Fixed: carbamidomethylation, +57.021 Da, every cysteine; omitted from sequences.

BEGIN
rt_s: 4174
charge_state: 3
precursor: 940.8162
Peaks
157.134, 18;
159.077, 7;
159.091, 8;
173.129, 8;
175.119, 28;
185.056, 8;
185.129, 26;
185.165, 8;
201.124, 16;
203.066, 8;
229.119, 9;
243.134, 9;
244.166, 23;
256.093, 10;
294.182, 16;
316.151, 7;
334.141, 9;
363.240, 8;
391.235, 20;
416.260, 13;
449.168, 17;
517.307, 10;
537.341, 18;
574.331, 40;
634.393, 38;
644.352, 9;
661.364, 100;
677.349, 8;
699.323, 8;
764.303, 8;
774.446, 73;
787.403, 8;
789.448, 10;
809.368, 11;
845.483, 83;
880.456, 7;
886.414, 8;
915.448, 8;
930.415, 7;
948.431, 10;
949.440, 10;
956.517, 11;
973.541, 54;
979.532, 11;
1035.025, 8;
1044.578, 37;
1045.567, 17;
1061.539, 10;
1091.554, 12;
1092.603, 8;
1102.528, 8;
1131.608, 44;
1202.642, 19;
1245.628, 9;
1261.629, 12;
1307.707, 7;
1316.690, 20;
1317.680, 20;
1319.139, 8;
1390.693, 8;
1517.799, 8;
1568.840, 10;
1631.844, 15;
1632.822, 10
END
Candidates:
* LAFGEDSEVIKNSLN(+0.98)ASAQAISGTGALR	probable
* LAFGEDSEVIKN(+0.98)SLNASAQAISGTGALR	unlikely
PTMs: deamidation on N15
Theoretical neutral mass: 2819.4301 Da
Backbone bonds with an ion: 18 of 27
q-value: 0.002
Neutral mass: 2819.427 Da
Stretches of unproven order: L1-A2, F3-V9, G25-L27
Matched peaks, taking the likeliest candidate: [(661.36, "y7+"), (845.48, "y9+"), (774.45, "y8+"), (973.54, "y10+"), (1131.61, "y12+"), (574.33, "y6+"), (1044.58, "y11+"), (175.12, "y1+"), (185.13, "b2+"), (1317.68, "y14+"), (1202.64, "y13+"), (157.13, "a2+"), (449.17, "int(FGED)"), (201.12, "int(SL)"), (1631.84, "y17+"), (416.26, "y4+"), (956.52, "y10-NH3+"), (949.44, "b9+ iso1"), (517.31, "y5+"), (948.43, "b9+"), (334.14, "int(FGE)"), (229.12, "int(EV)"), (1390.69, "b13+"), (915.45, "b18-H2O++"), (203.07, "int(DS)"), (173.13, "int(SL-CO)"), (185.06, "int(DS-H2O)"), (1517.80, "y16+"), (880.46, "y18++"), (159.08, "int(AS)"), (316.15, "int(SEV)"), (930.42, "b9-H2O+")]

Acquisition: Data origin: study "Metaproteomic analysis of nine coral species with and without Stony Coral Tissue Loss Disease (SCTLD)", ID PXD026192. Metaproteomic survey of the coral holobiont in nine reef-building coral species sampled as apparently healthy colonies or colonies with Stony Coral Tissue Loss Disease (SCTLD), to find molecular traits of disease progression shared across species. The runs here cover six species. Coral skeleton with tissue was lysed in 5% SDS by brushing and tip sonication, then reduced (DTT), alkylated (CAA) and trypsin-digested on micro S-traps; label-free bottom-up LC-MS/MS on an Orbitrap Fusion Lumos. Recorded for this sample: organism: Pseudodiploria clivosa; material: coral nubbin (tissue with skeleton). The digest was prepared with trypsin. The instrument was Orbitrap Fusion Lumos.